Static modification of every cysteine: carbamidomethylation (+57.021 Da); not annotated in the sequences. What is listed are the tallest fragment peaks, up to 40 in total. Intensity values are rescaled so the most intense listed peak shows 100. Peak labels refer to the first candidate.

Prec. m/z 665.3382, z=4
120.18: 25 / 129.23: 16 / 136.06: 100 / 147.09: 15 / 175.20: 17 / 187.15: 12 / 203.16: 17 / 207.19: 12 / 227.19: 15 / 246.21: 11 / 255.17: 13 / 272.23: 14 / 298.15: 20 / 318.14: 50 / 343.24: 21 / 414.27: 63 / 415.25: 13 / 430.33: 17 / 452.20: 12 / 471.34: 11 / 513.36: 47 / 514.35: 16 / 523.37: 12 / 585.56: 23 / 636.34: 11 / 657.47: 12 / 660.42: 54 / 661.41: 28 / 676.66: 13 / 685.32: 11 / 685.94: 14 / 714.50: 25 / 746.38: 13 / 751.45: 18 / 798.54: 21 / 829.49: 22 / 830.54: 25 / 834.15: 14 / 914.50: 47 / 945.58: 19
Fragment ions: 147.09 is y1 +K, 246.21 is y2 +V, 430.33 is y4 +AL, 272.23 is y5^2 +I, 657.47 is y7 +GG, 714.50 is y8 +G, 829.49 is y9 +D, 585.56 is b12^2, 685.32 is b14^2 +VT, 798.54 is b16^2 +PE, 834.15 is b17^2 +A, 207.19 is a2, 120.18 is imm. F, 136.06 is imm. Y
Ranked matches:
1) FSGGSHGFVVGHVTPEAYDGGGIALVK [highly likely]
Modified residues: none
Explained intensity: 35%
Backbone bonds with an ion: 11 of 26
From protein: Dihydroxy-acid dehydratase (ilvD, A0AAC9D341)
Position in protein: 471-497
Neutral mass: 2657.324 Da
Order not fixed by the main ion series: F1-H12, V13-T14, P15-E16, A24-L25

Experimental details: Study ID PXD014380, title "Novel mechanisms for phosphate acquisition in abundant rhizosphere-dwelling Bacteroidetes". The biological material was derived from Flavobacterium sp. 316. Sample conditions: strain: DSM2064 (UW101); treatment: phosphate replete; dose: 1.4 mM KH2PO4; medium: Minimal A medium with glucose. Digested with trypsin. Data acquired on Orbitrap Fusion ETD. The fragment scans are low resolution (about ±0.5 m/z).